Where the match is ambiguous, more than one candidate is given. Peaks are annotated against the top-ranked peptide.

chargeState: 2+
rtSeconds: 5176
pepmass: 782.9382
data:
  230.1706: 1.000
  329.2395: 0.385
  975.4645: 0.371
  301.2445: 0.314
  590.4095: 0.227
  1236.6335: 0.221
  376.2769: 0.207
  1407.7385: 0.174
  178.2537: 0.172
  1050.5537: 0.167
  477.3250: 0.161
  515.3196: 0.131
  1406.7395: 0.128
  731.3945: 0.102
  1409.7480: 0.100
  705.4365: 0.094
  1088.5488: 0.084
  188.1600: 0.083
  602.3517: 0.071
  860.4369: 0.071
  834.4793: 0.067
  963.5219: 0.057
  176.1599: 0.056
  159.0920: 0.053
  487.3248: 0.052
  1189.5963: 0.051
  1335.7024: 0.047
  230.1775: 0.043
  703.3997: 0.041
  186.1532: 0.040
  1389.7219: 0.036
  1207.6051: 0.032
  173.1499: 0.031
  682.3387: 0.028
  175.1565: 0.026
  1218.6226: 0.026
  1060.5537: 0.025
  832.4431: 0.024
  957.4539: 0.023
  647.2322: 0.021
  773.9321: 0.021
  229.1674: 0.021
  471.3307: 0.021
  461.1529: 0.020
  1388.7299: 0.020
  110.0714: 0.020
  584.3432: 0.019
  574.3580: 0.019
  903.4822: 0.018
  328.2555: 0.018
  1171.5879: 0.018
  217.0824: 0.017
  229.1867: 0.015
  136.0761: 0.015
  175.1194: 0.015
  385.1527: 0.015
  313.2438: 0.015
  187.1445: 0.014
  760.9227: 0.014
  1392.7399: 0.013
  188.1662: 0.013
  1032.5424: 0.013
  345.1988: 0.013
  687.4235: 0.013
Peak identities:
y1 +K(tmt): 376.2769
y2 +T: 477.3250
y3 +L: 590.4095
y4 +D: 705.4365
y5 +E: 834.4793
y6 +E: 963.5219
y7 +S: 1050.5537
y8 +W: 1236.6335
b1 +(tmt)-V: 329.2395
b2 +W: 515.3196
b3 +S: 602.3517
b4 +E: 731.3945
b5 +E: 860.4369
b6 +D: 975.4645
b7 +L: 1088.5488
b8 +T: 1189.5963
y4-18: 687.4235
y7-18: 1032.5424
y8-18: 1218.6226
b3-18: 584.3432
b6-18: 957.4539
b8-18: 1171.5879
a1: 301.2445
a2: 487.3248
a3: 574.3580
a4: 703.3997
a5: 832.4431
a7: 1060.5537
p-18^2: 773.9321
int(SE): 217.0824
int(SEED): 461.1529
imm. W: 159.0920
whole tag: 230.1706
First choice: (tmt)-VWSEEDLTK(tmt)
Estimated confidence: 99%
Elemental formula: C65[13C]8H115N13[15N]2O22
Matched intensity: 77%
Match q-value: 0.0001
Protein match: cysteine-S-conjugate beta-lyase (Dhaf_4223, B8FUG0)
Residues: 184-192
Taxon: Desulfitobacterium hafniense
Measured neutral mass: 1563.862 Da

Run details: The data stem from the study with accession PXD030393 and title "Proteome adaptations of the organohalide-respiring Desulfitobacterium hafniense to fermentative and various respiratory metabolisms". The analysed material came from Desulfitobacterium hafniense DCB-2. Experimental condition: strain: DCB-2; material: cells; extract: OFF-Gel peptide fraction; fraction: 01. Cleaved with trypsin. Fragment spectra were generated by HCD and measured on Orbitrap Fusion Lumos.